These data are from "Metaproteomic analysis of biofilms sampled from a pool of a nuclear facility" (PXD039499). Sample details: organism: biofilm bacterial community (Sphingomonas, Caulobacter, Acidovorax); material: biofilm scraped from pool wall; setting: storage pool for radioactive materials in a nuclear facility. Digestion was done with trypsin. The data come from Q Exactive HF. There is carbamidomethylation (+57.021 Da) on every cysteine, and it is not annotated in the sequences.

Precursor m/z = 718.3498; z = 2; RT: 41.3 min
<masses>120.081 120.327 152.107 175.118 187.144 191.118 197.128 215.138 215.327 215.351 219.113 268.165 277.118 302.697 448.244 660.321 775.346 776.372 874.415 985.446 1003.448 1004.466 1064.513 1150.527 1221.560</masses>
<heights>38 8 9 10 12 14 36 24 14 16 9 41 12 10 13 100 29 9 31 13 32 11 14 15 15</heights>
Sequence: LTAFEVDPDTEAK
Confidence in the match: 99%
Explained intensity: 83%
Cleavages seen: 7 of 12
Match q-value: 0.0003
Observed mass: 1434.685 Da
What each peak is:
y4: 448.244
y6: 660.321
y7: 775.346
y8: 874.415
y9: 1003.448
y10: 1150.527
y11: 1221.560
b2: 215.138
b7: 776.372
y9-H2O: 985.446
b2-H2O: 197.128
b3-H2O: 268.165
a2: 187.144
internal-AF-CO: 191.118
internal-AF: 219.113
internal-FE: 277.118
F immonium: 120.081